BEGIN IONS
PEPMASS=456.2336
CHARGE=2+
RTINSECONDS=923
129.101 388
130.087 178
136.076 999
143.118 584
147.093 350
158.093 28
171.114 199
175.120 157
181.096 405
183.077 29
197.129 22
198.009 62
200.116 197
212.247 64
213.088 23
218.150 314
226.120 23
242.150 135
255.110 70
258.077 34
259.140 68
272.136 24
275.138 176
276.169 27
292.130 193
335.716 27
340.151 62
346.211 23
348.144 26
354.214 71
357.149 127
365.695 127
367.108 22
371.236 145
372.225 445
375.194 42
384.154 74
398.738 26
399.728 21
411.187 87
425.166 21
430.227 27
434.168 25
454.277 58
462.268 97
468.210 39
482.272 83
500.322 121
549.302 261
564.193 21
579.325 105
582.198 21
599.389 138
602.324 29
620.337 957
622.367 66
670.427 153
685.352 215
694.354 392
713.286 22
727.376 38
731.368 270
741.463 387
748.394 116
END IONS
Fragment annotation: 175.120: y1 | 276.169: y2 | 462.268: y4 | 549.302: y5 | 620.337: y6 | 748.394: y7 | 292.130: b2 | 158.093: y1-NH3 | 259.140: y2-NH3 | 602.324: y6-H2O | 731.368: y7-NH3 | 365.695: y7-H2O^2 | 136.076: Y immonium
Putative peptide: YQASSVTR
Confidence: 0.99
Molecular formula: C38H62N12O14
Monoisotopic mass: 910.4508 Da
Precursor error: +2.0 ppm
Explained intensity: 34%
Backbone bonds with an ion: 6 of 7
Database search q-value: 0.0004
From protein: Polysaccharide deacetylase (BruAb1_0399, Q57EY8)
Species: Brucella abortus
Likely interfering peptide: GIAAVKPGAK, 2+, precursor 456.29. Ions: 171.114: b2 | 218.150: y2 | 242.150: b3 | 372.225: y4 | 500.322: y5 | 599.389: y6 | 670.427: y7 | 741.463: y8

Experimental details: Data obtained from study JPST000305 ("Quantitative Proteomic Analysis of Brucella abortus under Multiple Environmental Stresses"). Sampled organism(s): Brucella abortus. Recorded for this sample: strain: 104-M; material: cells. Protease: trypsin. For these measurements the instrument was Q Exactive.